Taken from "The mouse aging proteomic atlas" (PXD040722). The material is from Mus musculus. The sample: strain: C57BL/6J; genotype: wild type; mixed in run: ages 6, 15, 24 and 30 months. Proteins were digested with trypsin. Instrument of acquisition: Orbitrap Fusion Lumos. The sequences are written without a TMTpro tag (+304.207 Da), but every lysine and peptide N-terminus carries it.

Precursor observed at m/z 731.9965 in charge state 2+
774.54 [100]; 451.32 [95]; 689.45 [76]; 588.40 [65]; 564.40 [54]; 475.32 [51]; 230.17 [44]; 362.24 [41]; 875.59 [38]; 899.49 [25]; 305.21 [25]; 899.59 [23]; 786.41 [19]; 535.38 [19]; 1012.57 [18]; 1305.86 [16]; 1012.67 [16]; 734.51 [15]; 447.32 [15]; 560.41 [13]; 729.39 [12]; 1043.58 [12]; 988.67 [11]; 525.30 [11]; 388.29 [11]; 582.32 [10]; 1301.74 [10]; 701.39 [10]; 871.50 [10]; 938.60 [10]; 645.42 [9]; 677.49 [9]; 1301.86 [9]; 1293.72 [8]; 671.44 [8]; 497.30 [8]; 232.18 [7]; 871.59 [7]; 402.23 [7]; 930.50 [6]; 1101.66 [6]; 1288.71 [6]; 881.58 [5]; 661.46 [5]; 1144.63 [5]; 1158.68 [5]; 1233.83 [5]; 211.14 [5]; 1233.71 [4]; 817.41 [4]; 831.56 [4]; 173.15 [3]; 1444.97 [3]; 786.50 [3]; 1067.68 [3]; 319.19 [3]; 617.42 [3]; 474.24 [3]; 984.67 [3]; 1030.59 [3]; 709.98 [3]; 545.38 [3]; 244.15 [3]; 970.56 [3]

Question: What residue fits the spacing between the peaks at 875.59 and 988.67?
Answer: The gap amounts to 113.08; the matching residue is leucine or isoleucine (L/I) at residue mass 113.08.

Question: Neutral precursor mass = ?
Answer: The m/z less the proton mass (1.00728), all multiplied by 2, is 1461.978 Da.

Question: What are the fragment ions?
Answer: {"y1": 451.32, "y2": 564.40, "y3": 677.49, "y4": 774.54, "y5": 875.59, "y6": 988.67, "b1": 362.24, "b2": 475.32, "b3": 588.40, "b4": 689.45, "b5": 786.50, "b6": 899.59, "b7": 1012.67, "b4-H2O": 671.44, "b6-H2O": 881.58, "a2": 447.32, "a3": 560.41, "a4": 661.46, "a6": 871.59, "a7": 984.67, "int(PI)": 211.14, "tag ion": 305.21}

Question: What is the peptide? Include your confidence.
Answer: GLITPIIK
Est. probability: 99%

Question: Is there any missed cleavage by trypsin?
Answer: No missed cleavages.

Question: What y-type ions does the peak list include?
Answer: y1, y2, y3, y4, y5 and y6.